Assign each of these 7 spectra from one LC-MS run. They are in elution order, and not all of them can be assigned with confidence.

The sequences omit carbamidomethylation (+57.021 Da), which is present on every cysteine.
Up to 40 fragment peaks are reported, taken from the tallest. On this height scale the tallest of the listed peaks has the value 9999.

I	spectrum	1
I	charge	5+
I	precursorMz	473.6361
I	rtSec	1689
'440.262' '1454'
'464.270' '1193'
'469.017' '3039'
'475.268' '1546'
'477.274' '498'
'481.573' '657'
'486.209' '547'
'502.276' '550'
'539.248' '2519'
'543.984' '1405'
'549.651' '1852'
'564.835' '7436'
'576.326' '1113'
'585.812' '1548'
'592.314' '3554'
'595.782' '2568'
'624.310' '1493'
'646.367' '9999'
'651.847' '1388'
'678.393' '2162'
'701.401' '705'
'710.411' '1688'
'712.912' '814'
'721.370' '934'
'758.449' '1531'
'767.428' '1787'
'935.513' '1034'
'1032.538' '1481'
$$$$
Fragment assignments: none made
Peptide call: no reliable match

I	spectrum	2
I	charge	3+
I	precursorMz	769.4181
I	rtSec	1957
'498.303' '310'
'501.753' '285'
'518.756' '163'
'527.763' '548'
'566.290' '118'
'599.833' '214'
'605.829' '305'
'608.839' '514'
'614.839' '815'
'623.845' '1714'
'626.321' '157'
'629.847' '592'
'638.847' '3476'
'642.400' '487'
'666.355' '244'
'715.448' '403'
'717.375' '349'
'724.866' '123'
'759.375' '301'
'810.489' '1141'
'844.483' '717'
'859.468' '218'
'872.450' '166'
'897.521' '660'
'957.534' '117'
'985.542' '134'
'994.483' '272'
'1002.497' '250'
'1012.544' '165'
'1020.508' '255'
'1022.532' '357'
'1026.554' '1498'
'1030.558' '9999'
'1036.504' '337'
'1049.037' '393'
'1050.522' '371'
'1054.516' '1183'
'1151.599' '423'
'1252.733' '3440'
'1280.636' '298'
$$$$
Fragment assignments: none made
Peptide call: unknown

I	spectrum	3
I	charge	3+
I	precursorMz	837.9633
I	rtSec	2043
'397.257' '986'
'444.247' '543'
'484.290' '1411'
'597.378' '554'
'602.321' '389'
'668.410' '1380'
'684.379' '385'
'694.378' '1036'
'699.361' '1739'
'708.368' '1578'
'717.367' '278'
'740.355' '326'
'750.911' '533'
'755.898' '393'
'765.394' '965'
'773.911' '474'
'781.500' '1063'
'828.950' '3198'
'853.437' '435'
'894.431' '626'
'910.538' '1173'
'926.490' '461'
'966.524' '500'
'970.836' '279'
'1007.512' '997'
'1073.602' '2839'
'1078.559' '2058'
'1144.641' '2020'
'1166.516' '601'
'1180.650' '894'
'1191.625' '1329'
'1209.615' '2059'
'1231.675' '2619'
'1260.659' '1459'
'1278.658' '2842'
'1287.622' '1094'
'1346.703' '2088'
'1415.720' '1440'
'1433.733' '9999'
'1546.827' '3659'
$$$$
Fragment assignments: none made
Peptide call: no confident match
A peptide near this m/z would explain some peaks: KLSDSAYEIALSHIK, charge 2, m/z 837.96; its peaks: 397.26 -> y(3), 444.25 -> b(4), 484.29 -> y(4), 668.41 -> y(6), 910.54 -> y(8), 1073.60 -> y(9), 1144.64 -> y(10), 1191.63 -> b(11), 1231.68 -> y(11), 1278.66 -> b(12), 1346.70 -> y(12), 1415.72 -> b(13), 1433.73 -> y(13)

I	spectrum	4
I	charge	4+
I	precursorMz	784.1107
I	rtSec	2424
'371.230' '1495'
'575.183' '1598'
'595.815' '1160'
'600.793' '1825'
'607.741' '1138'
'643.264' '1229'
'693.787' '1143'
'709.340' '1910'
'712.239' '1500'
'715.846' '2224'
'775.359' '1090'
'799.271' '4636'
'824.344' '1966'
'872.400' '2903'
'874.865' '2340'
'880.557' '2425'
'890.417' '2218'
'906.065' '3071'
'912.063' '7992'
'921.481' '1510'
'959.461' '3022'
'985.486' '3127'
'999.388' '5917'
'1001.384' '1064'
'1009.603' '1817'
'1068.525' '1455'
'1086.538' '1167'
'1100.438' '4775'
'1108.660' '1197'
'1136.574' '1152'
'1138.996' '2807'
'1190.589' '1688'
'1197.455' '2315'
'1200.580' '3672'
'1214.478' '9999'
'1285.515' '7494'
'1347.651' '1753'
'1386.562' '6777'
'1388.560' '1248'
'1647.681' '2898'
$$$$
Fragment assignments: none made
Peptide call: unassigned

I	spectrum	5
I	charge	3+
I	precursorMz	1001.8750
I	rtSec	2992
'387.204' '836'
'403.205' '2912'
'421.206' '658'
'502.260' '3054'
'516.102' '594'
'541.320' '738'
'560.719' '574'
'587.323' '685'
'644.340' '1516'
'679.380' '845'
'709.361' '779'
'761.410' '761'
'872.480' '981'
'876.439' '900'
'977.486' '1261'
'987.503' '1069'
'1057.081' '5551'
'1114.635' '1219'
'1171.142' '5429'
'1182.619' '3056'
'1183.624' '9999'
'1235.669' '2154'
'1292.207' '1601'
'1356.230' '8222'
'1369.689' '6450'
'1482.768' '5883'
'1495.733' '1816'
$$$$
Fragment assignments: none made
Peptide call: unidentified

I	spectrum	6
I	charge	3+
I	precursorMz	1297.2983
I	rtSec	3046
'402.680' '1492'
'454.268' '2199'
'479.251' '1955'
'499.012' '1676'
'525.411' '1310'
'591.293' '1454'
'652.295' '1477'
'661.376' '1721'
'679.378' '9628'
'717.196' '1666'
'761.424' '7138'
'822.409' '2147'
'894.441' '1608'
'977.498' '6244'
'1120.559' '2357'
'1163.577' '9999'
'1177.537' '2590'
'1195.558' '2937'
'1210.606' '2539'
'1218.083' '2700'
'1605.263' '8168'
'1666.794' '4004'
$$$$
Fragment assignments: none made
Peptide call: no reliable match

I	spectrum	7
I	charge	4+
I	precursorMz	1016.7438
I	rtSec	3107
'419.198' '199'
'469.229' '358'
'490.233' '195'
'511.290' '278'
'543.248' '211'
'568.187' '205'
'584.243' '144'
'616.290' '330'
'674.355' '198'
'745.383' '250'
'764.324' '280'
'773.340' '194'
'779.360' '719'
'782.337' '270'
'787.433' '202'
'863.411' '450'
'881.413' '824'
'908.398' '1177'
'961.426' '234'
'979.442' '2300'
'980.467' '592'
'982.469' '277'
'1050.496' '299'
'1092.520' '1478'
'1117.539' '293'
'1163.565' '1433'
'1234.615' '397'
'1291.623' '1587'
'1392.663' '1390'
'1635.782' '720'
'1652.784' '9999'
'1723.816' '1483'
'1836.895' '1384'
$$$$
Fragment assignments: 469.23 -> y(3) +MYR, 616.29 -> y(4) +F, 779.36 -> y(5) +Y, 908.40 -> y(6) +E, 979.44 -> y(7) +A, 1092.52 -> y(8) +L, 1163.57 -> y(9) +A, 1234.62 -> y(10) +A, 1291.62 -> y(11) +G, 1392.66 -> y(12) +T, 1652.78 -> y(14) +PY, 1723.82 -> y(15) +A, 1836.90 -> y(16) +L, 782.34 -> b(7), 881.41 -> b(8) +V, 980.47 -> b(9) +V, 961.43 -> y(7)-H2O, 1635.78 -> y(14)-NH3, 764.32 -> b(7)-H2O, 863.41 -> b(8)-H2O, 490.23 -> internal PYTGA, 511.29 -> internal PATLQ, 674.36 -> internal PATLQY
Peptide call: GAM[Oxidation]EYTIVVAETADSPATLQYLAPYTGAALAEYFMYR, probability 0.90
Modifications: oxidation on M3

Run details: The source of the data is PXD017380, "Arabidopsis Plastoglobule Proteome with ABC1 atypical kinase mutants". The sample was taken from Arabidopsis thaliana. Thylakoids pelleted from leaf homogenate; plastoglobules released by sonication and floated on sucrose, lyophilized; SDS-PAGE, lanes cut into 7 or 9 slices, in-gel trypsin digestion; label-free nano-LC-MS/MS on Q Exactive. Experimental condition: strain: Col-0; time: 2.5 weeks growth; medium: soil, 16 hour photoperiod. Protein digestion was performed with trypsin. The instrument in this experiment was Q Exactive.